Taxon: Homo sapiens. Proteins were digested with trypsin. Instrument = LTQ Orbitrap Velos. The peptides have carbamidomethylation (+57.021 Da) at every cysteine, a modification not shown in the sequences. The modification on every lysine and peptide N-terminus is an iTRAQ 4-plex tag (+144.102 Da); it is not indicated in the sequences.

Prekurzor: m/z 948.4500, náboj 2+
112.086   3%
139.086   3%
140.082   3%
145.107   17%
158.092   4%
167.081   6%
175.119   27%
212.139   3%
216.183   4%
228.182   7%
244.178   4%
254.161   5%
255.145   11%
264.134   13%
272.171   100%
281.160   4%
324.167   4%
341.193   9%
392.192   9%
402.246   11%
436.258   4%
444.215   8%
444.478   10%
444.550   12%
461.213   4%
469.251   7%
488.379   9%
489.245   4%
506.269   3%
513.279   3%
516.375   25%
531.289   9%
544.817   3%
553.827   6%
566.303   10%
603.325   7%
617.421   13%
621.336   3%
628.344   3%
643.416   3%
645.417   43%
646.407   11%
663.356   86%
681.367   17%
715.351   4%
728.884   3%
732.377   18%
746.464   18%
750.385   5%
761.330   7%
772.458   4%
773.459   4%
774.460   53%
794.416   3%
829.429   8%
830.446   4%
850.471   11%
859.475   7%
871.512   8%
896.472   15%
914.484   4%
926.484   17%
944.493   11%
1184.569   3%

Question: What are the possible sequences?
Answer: VKEEPPS(ph)PPQS(ph)PR (prob. 99%)

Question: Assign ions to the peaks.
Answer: 175.119 = y1, 272.171 = y2, 761.330 = y6, 244.178 = b1, 516.375 = b2, 645.417 = b3, 774.460 = b4, 871.512 = b5, 158.092 = y1-NH3, 254.161 = y2-H2O, 255.145 = y2-NH3, 341.193 = y3-H3PO4, 469.251 = y4-H3PO4, 566.303 = y5-H3PO4, 663.356 = y6-H3PO4, 216.183 = a1, 488.379 = a2, 617.421 = a3, 746.464 = a4, 402.246 = internal KE, 513.279 = internal KEE-H2O, 531.289 = internal KEE, 628.344 = internal KEEP, 112.086 = imm(R-NH3), 145.107 = whole tag